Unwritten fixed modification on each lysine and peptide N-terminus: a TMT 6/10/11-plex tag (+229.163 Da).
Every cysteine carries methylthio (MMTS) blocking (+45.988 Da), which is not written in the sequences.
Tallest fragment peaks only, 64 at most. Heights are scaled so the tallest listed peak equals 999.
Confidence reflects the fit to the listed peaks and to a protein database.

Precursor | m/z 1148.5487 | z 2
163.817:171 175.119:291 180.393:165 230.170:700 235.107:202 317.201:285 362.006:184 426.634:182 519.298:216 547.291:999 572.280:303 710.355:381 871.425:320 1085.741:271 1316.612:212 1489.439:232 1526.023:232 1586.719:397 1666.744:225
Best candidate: STEYPCAGLVEGLEYSFR (confidence 0.90)
Backbone bonds with an ion: 6 of 17
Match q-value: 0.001
From protein: Titin (Q28733)
Neutral mass: 2295.083 Da
Order taken from the database: T2-E3, P5-E11, G12-E14, Y15-F17
Labelled peaks:
y1	175.119
tag ion	230.170
internal SF	235.107
b1	317.201
a3	519.298
b3	547.291
y4	572.280
b4	710.355
y7	871.425
y14	1586.719

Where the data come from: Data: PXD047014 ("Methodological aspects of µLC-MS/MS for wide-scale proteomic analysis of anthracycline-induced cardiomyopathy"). Origin (species): Oryctolagus cuniculus. The sample was digested using trypsin. Mass spectrometer Q Exactive, fragmentation HCD.